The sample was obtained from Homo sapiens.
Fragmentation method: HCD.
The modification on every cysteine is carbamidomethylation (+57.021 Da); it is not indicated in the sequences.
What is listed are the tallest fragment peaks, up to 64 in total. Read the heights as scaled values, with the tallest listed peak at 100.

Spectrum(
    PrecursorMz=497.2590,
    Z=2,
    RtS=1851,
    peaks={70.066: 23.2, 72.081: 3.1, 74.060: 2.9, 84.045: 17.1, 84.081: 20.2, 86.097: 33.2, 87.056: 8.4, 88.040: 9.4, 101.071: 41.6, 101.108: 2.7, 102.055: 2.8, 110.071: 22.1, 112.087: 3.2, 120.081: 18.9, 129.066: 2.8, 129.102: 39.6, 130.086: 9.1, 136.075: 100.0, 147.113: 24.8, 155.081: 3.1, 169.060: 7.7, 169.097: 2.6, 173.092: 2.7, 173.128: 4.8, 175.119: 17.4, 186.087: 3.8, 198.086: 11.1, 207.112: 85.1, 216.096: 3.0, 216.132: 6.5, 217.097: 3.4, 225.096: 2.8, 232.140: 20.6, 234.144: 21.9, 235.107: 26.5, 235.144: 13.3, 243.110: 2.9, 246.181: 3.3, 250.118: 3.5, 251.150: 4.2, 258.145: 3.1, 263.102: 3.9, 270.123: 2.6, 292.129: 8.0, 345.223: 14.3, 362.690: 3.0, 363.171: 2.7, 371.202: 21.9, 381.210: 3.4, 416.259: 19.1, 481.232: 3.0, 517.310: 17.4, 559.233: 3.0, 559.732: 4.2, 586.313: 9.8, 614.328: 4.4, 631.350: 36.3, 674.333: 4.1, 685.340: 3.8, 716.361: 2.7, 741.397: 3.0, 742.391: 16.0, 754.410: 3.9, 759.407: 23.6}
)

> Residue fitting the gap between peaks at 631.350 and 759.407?
It works out to 128.057, which fits glutamine (Q) (residue mass 128.059).

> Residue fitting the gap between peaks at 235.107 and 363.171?
The difference is 128.064, which corresponds to glutamine (Q), residue mass 128.059.

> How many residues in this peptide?
It contains 9 residues.

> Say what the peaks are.
175.119,y_1
232.140,y_2
345.223,y_3
416.259,y_4
517.310,y_5
631.350,y_6
759.407,y_7
235.107,b_2
363.171,b_3
614.328,y_6-NH3
741.397,y_7-H2O
742.391,y_7-NH3
371.202,y_7-H2O²⁺
217.097,b_2-H2O
207.112,a_2
155.081,internal TA-H2O
173.092,internal TA
198.086,internal NT-H2O
216.096,internal NT
243.110,internal QN
292.129,internal YQ
74.060,imm(T)
84.045,imm(Q-NH3)
86.097,imm(L/I)
87.056,imm(N)
101.071,imm(Q)
112.087,imm(R-NH3)
136.075,imm(Y)

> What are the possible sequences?
AYQNTALGR
Estimated confidence: 99%